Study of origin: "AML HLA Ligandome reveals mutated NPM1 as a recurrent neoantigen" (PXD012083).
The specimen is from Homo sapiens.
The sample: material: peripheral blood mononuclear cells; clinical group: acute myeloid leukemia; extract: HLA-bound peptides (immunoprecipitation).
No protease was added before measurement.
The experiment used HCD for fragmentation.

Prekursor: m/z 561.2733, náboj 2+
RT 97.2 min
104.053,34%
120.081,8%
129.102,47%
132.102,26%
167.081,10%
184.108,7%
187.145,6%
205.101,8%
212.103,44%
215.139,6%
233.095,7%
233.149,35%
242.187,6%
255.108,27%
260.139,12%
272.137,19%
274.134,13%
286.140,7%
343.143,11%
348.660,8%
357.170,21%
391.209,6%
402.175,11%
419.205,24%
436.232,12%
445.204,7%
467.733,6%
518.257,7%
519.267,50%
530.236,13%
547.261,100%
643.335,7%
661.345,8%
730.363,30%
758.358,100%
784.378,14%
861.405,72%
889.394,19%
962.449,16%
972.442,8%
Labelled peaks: 132.102 y1; 233.149 y2; 272.137 b2; 419.205 b3; 547.261 b4; 274.134 b4²⁺; 758.358 b6; 889.394 b7; 445.204 b7²⁺; 215.139 y2-H2O; 255.108 b2-NH3; 402.175 b3-NH3; 530.236 b4-NH3; 972.442 b8-H2O; 391.209 a3; 519.267 a4; 730.363 a6; 861.405 a7; 184.108 int PN-CO; 205.101 int MT-CO; 212.103 int PN; 233.095 int MT; 343.143 int PNM; 104.053 imm(M); 120.081 imm(F)
Best hit: DRFQPNMTL
Match confidence: high, 99%
Alternative assignments: none
Calculated mass: 1120.5335 Da; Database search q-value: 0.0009; Protein's organism: Homo sapiens; Precursor neutral mass: 1120.532 Da; Order taken from the database: D1-R2, P5-N6